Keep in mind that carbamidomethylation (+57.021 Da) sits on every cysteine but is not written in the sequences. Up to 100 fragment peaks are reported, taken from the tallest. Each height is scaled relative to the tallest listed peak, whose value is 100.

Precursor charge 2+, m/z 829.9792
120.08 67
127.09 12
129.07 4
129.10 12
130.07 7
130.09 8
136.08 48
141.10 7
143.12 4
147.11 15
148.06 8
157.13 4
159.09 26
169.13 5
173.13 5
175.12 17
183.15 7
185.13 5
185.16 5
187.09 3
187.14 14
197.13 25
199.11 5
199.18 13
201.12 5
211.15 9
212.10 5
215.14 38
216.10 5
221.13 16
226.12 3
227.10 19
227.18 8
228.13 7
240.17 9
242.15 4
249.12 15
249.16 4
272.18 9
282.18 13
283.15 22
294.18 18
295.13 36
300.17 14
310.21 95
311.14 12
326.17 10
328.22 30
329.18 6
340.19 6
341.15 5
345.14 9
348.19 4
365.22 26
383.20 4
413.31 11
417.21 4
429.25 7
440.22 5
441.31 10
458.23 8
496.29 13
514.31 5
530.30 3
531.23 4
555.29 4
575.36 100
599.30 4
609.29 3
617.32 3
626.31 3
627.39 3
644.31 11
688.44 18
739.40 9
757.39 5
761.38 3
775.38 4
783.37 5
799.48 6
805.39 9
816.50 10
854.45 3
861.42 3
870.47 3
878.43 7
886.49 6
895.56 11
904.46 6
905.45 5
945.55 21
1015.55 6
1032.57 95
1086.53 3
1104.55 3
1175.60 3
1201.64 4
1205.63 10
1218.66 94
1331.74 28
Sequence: LTILWSEQLPIAFK
Confidence: 99%
Modifications: none; Elemental formula: C81H127N17O20; Monoisotopic mass: 1657.9443 Da; Precursor mass error: -0.3 ppm; Bond coverage: 11 of 13; Precursor neutral mass: 1657.944 Da; Peptide ends: one end was not made by the enzyme
Fragment annotation:
- y1 +K, 147.11
- y2 +F, 294.18
- y3 +A, 365.22
- y5 +PI, 575.36
- y6 +L, 688.44
- y7 +Q, 816.50
- y8 +E, 945.55
- y9 +S, 1032.57
- y10 +W, 1218.66
- y11 +L, 1331.74
- b2 +LT, 215.14
- b3 +I, 328.22
- b4 +L, 441.31
- b5 +W, 627.39
- y1-H2O, 129.10
- y1-NH3, 130.09
- y3-NH3, 348.19
- y7-NH3, 799.48
- y9-NH3, 1015.55
- y10-NH3, 1201.64
- b2-H2O, 197.13
- b3-H2O, 310.21
- a2, 187.14
- a4, 413.31
- internal IA-CO, 157.13
- internal LP-CO, 183.15
- internal IA, 185.13
- internal IL-CO, 199.18
- internal LP, 211.15
- internal IL, 227.18
- internal QL, 242.15
- internal LW-CO, 272.18
- internal PIA, 282.18
- internal LW, 300.17
- internal SEQ, 345.14
- internal PIAF, 429.25
- internal SEQL, 458.23
- internal TILW, 514.31
- F immonium, 120.08
- W immonium, 159.09

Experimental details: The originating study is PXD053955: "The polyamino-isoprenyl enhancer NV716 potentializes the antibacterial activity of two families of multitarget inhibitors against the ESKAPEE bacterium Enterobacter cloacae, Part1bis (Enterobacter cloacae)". The sample originates from Enterobacter cloacae. Protease used: trypsin. Analysis was carried out on Q Exactive Plus. Processing: isotope clusters collapsed and converted to charge 1; other peaks left as measured.